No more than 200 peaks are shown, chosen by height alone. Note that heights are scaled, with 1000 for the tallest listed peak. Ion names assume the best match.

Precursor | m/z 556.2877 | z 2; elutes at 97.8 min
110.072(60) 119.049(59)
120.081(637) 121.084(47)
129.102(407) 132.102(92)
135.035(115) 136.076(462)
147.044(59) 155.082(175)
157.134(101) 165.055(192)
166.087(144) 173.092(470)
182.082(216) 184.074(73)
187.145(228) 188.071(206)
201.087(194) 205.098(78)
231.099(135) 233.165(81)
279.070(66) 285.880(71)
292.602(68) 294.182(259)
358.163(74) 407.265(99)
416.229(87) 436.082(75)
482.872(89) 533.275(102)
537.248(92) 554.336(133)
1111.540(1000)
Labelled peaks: [(166.087, "y1"), (294.182, "y2"), (407.265, "y3"), (554.336, "y4"), (201.087, "b2"), (173.092, "a2"), (358.163, "int(EEV)"), (120.081, "imm(F)"), (121.084, "imm(F) M+1")]
Best hit: AEEEVFLKF
Posterior probability: 99%
Also possible: none close
Mods: none | Molecular formula: C53H78N10O16 | Theoretical neutral mass: 1110.5597 Da | Mass error: +1.0 ppm | Explained intensity: 32% | Bonds covered: 5 of 8 | Source protein: TIR domain-containing adapter molecule 2 (TICAM2, Q86XR7) | Precursor neutral mass: 1110.561 Da | Order taken from the database: A1-E2, E3-V5

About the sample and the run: Sample: Homo sapiens. Recorded for this sample: material: primary tumor tissue (colon); clinical group: colorectal signet ring cell carcinoma; extract: HLA class I peptides (W6/32 immunoprecipitation). Proteolytic digestion was not part of the sample preparation. Instrument of acquisition: Orbitrap Ascend.